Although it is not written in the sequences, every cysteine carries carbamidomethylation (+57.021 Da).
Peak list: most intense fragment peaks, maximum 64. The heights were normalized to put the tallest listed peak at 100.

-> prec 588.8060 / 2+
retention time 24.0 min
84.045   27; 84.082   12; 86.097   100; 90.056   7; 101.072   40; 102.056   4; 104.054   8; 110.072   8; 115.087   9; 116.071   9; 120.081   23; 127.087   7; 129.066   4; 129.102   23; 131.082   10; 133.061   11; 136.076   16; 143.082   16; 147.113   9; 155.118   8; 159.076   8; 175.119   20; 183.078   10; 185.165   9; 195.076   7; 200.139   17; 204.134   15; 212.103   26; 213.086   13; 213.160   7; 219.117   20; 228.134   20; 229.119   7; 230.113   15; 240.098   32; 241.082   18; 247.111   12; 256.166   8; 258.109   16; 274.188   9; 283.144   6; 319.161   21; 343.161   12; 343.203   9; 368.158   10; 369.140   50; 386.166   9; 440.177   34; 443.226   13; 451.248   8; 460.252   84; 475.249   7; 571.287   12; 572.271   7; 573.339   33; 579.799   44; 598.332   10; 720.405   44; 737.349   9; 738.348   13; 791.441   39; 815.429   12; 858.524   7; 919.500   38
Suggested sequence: QEQAFLPSTR
Confidence: firm
Could also be: n/a
Modified residues: none
Molecular formula: C51H81N15O17
Monoisotopic mass: 1175.5935 Da
Precursor error: +3.4 ppm
Protein match: Aspartate carbamoyltransferase catalytic subunit (pyrB, Q1D6L9)
Position in protein: 222-231
Order taken from the database: Q1-E2, P7-T9
Assigned peaks:
84.045 → imm E-H2O
86.097 → imm L/I
101.072 → a1+
102.056 → imm E
120.081 → imm F
175.119 → y1+
230.113 → a2+
240.098 → b2-H2O+
241.082 → b2-NH3+
258.109 → b2+
368.158 → b3-H2O+
369.140 → b3-NH3+
386.166 → b3+
440.177 → b4-NH3+
443.226 → y4-NH3+
451.248 → y8-H2O++
460.252 → y4+
573.339 → y5+
579.799 → precursor-H2O++
720.405 → y6+
791.441 → y7+
919.500 → y8+

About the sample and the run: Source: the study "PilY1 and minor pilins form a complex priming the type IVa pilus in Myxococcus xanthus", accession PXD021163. Sample organism: Myxococcus xanthus DK 1622. Sample details: strain: DK1622 derivative. Proteolytic enzyme: trypsin. The measurements were made on Q Exactive.